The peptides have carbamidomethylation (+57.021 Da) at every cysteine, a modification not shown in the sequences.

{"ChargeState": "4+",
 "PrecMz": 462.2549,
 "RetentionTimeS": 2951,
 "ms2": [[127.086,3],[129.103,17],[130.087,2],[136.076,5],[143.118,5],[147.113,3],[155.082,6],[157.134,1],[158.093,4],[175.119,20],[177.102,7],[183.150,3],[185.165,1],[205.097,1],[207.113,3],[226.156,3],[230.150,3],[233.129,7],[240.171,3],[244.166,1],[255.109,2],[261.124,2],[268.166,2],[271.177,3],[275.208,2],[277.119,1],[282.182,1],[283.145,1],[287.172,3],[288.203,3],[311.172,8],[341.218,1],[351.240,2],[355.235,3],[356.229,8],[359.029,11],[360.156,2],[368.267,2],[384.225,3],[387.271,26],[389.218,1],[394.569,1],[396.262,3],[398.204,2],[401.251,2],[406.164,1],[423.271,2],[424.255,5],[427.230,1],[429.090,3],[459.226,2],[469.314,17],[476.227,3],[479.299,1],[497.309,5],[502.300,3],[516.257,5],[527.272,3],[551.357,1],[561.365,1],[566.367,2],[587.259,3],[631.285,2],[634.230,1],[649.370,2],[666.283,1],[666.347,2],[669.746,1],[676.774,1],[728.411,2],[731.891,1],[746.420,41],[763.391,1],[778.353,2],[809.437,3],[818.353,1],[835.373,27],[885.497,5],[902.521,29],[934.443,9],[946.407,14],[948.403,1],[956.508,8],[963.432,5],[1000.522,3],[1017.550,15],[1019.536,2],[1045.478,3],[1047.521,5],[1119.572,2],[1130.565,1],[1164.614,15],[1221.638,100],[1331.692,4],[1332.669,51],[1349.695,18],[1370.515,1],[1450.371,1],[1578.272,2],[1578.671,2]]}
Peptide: TKGPIQGFDRPFDVIR
Posterior probability: 0.99
Elemental formula: C84H132N24O23
Theoretical neutral mass: 1844.9897 Da
Intensity explained: 65%
Fragment assignments: {"127.086": "int(GP-CO)", "155.082": "int(GP)", "158.093": "y1-NH3", "175.119": "y1", "177.102": "int(GF-CO)", "205.097": "int(GF)", "230.150": "b2", "271.177": "y2-NH3", "287.172": "b3", "288.203": "y2", "356.229": "a4", "360.156": "int(PFD)", "384.225": "b4", "387.271": "y3", "396.262": "int(KGPI)", "459.226": "int(PFDV)", "469.314": "a5", "476.227": "int(GFDR)", "479.299": "b5-H2O", "497.309": "b5", "502.300": "y4", "516.257": "int(FDRP)", "649.370": "y5", "666.347": "y11-H2O++", "728.411": "y6-H2O", "731.891": "y12++", "746.420": "y6", "885.497": "y7-NH3", "902.521": "y7", "1000.522": "y8-NH3", "1017.550": "y8", "1164.614": "y9", "1221.638": "y10", "1331.692": "y11-H2O", "1332.669": "y11-NH3", "1349.695": "y11"}
Another precursor seems to contribute: AVPYFEEYIKK (3+, m/z 462.92): y1 147.113, b3 268.166, y2 275.208, y4 551.357, y6 809.437, y7 956.508, y8 1119.572

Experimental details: Digestion: trypsin. Measurements were performed with Q Exactive as the instrument.